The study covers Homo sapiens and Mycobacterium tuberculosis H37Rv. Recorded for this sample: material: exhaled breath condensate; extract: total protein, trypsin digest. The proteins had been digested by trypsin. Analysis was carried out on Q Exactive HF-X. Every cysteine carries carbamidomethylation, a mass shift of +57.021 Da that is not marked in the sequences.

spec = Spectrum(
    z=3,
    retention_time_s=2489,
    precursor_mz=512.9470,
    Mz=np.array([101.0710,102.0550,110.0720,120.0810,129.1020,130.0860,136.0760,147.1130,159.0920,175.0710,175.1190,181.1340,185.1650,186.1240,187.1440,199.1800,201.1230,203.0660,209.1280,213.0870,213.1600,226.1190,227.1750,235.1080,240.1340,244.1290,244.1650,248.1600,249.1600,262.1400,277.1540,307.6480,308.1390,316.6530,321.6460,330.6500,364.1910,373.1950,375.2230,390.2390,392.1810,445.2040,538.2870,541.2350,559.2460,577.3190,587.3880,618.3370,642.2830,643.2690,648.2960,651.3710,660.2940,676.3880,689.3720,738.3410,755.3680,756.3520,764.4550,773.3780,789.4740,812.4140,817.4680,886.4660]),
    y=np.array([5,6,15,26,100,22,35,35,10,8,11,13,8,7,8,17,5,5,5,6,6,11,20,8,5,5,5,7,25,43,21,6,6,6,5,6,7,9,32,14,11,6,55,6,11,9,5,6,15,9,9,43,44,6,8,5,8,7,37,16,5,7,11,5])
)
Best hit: DSNKNTLIIYLDK, probability 99%
Modified residues: none
Formula: C68H113N17O23
Calculated monoisotopic mass: 1535.8195 Da
Mass error: -0.2 ppm
Intensity explained: 71%
Protein: Complement C3 (C3, Q2UVX4)
Residues: 1436-1448
Taxon: Bos taurus
Neutral mass: 1535.819 Da
Fragment matches: 129.1020 y1-H2O; 130.0860 y1-NH3; 136.0760 imm(Y); 147.1130 y1; 175.0710 a2; 199.1800 internal-LI-CO; 203.0660 b2; 227.1750 internal-LI; 244.1290 y2-H2O; 249.1600 internal-IY-CO; 262.1400 y2; 277.1540 internal-IY; 321.6460 b6-H2O(2+); 330.6500 b6(2+); 375.2230 y3; 390.2390 internal-IIY; 392.1810 internal-YLD; 445.2040 b4; 538.2870 y4; 541.2350 b5-H2O; 559.2460 b5; 642.2830 b6-H2O; 643.2690 b6-NH3; 651.3710 y5; 660.2940 b6; 755.3680 b7-H2O; 756.3520 b7-NH3; 764.4550 y6; 773.3780 b7; 886.4660 b8